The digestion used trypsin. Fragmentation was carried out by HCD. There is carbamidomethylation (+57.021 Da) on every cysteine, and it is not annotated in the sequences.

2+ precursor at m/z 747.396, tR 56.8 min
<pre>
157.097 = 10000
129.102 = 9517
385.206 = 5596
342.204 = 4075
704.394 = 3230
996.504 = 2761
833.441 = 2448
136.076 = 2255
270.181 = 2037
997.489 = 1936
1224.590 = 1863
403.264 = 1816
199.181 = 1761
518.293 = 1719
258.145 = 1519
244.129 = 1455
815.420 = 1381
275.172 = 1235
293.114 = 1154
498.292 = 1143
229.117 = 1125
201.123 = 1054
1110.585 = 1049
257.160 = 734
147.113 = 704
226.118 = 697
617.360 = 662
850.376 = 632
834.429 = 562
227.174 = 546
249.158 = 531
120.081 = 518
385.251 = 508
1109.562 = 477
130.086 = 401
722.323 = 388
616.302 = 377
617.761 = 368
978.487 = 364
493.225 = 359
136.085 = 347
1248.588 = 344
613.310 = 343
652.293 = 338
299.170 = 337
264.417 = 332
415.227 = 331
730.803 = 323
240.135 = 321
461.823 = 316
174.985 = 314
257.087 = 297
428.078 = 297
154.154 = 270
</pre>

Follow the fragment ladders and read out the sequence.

The precursor m/z of 747.396 at charge 2+ translates to a neutral mass of 1492.777 Da.

y series (read from the C-terminus; start 19.018, water plus a proton):
y1 147.113: +128.095 = K
y2 275.172: +128.059 = Q
y3 403.264: +128.092 = K
y4 518.293: +115.029 = D
y5 617.360: +99.067 = V
y6 704.394: +87.034 = S
y7 833.441: +129.047 = E
y8 996.504: +163.063 = Y
Interval from the last y ion to the full peptide (MH+): 497.28 = a stretch of undetermined residues

b ions: N-terminus first, starting mass one proton (1.007):
b 157.097: +156.090 = a gap that may be R, or G + V (this step gives no order)
b 270.181: +113.084 = L/I
b 385.206: +115.025 = D
b 498.292: +113.086 = L/I

Putting the steps together: [gap 156.090]LDLYESVDKQK. This is not a full sequence. L stands for leucine or isoleucine, which have the same mass.

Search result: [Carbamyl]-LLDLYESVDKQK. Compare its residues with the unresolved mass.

[Carbamyl]-L accounts for the 156.090 gap (calc. 156.090).
The peptide's calculated mass is 1492.777 Da.

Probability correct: 0.99
Peak identities: y1 at 147.113, y2 at 275.172, y3 at 403.264, y4 at 518.293, y5 at 617.360, y6 at 704.394, y7 at 833.441, y8 at 996.504, y10 at 1224.590, b1 at 157.097, b2 at 270.181, b3 at 385.206, b4 at 498.292, y1-NH3 at 130.086, y2-H2O at 257.160, y2-NH3 at 258.145, y7-H2O at 815.420, y8-H2O at 978.487, a1 at 129.102, int. LD-CO at 201.123, int. LD at 229.117, int. DK at 244.129, int. YE at 293.114, int. LDL at 342.204, int. LYES at 493.225, immonium Y at 136.076